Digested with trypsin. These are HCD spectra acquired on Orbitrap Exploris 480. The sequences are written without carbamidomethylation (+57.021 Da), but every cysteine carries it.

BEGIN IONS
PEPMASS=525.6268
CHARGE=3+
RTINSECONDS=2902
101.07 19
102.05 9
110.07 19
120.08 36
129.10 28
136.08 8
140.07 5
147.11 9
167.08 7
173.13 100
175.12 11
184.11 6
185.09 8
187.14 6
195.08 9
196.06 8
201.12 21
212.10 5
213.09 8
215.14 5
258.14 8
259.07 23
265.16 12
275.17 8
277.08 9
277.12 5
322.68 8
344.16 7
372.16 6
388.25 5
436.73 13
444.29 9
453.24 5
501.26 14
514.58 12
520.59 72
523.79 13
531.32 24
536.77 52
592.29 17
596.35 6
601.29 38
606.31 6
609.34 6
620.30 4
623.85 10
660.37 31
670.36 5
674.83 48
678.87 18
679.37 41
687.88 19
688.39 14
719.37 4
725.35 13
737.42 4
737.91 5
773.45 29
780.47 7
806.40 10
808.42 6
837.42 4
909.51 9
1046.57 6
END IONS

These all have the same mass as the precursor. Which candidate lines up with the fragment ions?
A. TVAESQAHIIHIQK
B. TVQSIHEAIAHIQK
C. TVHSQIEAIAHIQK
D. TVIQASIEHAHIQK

Candidate B.

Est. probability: 99%
Peak identities: [(101.07, "imm. Q"), (102.05, "imm. E"), (110.07, "imm. H"), (129.10, "y1-H2O"), (147.11, "y1"), (173.13, "a2"), (201.12, "b2"), (258.14, "y2-NH3"), (275.17, "y2"), (388.25, "y3"), (523.79, "y9^2"), (596.35, "y5"), (623.85, "y11^2"), (678.87, "y12-H2O^2"), (679.37, "y12-NH3^2"), (687.88, "y12^2"), (737.42, "y13^2"), (737.91, "y13^2+i"), (780.47, "y7"), (909.51, "y8"), (1046.57, "y9")]